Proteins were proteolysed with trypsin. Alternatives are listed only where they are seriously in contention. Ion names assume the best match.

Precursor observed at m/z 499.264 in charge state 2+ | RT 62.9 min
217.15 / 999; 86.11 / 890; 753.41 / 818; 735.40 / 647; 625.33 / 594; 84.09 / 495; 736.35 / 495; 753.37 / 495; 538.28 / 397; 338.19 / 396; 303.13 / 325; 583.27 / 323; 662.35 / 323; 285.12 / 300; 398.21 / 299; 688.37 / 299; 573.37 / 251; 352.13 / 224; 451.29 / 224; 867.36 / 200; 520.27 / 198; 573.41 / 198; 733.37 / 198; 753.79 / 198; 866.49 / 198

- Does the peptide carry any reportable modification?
  No, none.

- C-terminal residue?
  R, arginine.

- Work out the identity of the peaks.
  338.19 y2 +YR; 625.33 y5 +SSL; 753.41 y6 +Q; 866.49 y7 +I; 735.40 y6-H2O; 217.15 a2; 285.12 QSS-H2O internal; 303.13 QSS internal

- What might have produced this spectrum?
  MIQSSLYR (0.99)

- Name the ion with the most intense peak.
  The peak at m/z 217.15 is the ion a2, which here means the first 2 residues (MI), charge 1+, minus CO.

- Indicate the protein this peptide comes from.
  Transcription-repair-coupling factor (mfd, O26066, Helicobacter pylori), residues 1 to 8.

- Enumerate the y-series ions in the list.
  y2, y5, y6 and y7.